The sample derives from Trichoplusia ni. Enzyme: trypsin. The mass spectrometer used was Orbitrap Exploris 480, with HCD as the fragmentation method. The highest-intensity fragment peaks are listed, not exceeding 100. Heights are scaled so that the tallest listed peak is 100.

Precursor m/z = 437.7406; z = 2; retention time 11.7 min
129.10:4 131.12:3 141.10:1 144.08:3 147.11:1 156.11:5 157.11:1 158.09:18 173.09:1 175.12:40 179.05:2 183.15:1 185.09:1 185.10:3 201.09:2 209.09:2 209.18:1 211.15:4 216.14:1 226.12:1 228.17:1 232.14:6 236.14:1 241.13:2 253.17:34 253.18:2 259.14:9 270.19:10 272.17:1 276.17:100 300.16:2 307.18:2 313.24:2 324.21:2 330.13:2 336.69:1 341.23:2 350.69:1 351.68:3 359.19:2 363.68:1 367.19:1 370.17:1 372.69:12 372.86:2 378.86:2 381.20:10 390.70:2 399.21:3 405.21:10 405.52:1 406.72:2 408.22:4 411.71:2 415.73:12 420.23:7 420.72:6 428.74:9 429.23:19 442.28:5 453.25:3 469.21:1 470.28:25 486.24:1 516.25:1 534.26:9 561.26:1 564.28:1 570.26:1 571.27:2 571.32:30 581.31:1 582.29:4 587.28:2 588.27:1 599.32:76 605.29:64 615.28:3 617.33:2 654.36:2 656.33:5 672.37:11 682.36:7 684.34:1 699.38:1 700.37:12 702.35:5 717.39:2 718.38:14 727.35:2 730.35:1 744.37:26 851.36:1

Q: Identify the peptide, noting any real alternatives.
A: LRAEETR (99%)

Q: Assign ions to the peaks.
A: y1-H2O 157.11; y1-NH3 158.09; int(AE-CO) 173.09; y1 175.12; int(AE) 201.09; b2-NH3 253.17; y2-NH3 259.14; b2 270.19; y2 276.17; b5 2+ 300.16; a3 313.24; b3-NH3 324.21; int(AEE) 330.13; b3 341.23; b6 2+ 350.69; y6-NH3 2+ 372.69; y6 2+ 381.20; y3 405.21; precursor-H2O 2+ 428.74; precursor-NH3 2+ 429.23; a4 442.28; b4-NH3 453.25; b4 470.28; int(RAEE) 486.24; y4-H2O 516.25; y4 534.26; a5 571.32; b5-H2O 581.31; b5-NH3 582.29; y5-H2O 587.28; y5-NH3 588.27; b5 599.32; y5 605.29; a6 672.37; b6-H2O 682.36; b6 700.37; y6-NH3 744.37

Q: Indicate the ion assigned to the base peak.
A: The ion at m/z 276.17 is y2, corresponding to the last 2 residues (TR), charge 1+.

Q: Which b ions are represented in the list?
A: b2, b3, b4, b5 and b6.